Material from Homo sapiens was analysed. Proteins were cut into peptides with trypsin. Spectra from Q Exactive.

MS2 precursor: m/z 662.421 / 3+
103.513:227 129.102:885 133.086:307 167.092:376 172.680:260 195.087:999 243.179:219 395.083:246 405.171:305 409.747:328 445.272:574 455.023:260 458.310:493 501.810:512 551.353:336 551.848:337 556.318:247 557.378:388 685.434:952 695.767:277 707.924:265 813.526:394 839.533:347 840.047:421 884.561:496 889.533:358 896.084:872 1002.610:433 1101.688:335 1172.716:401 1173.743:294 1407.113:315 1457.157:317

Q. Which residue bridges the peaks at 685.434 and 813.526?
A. Here the gap is 128.092, a match for lysine (K) with its residue mass of 128.095.

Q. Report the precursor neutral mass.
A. 1984.241 Da, the result of (m/z minus 1.00728) times 3.

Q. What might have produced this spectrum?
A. GHLLGRLAAIVAKQVLLGR, probability 99%

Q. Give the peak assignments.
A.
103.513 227 unassigned
129.102 885 unassigned
133.086 307 unassigned
167.092 376 a2
172.680 260 unassigned
195.087 999 b2
243.179 219 unassigned
395.083 246 unassigned
405.171 305 unassigned
409.747 328 b8^2+
445.272 574 b9^2+
455.023 260 unassigned
458.310 493 y4
501.810 512 b10^2+
551.353 336 b11^2+
551.848 337 unassigned
556.318 247 unassigned
557.378 388 y5
685.434 952 y6
695.767 277 unassigned
707.924 265 unassigned
813.526 394 y7
839.533 347 y16^2+
840.047 421 unassigned
884.561 496 y8
889.533 358 b9
896.084 872 y17^2+
1002.610 433 b10
1101.688 335 b11
1172.716 401 b12
1173.743 294 unassigned
1407.113 315 unassigned
1457.157 317 unassigned

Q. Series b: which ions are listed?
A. b2, b8, b9, b10, b11 and b12.

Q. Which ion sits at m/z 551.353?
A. mz=551.353; ion=b11^2+; description=the first 11 residues (GHLLGRLAAIV), charge 2+

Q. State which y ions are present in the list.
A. y4, y5, y6, y7, y8, y16 and y17.

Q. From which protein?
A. Large ribosomal subunit protein uL13 (RPL13A, P40429), residues 13 to 31.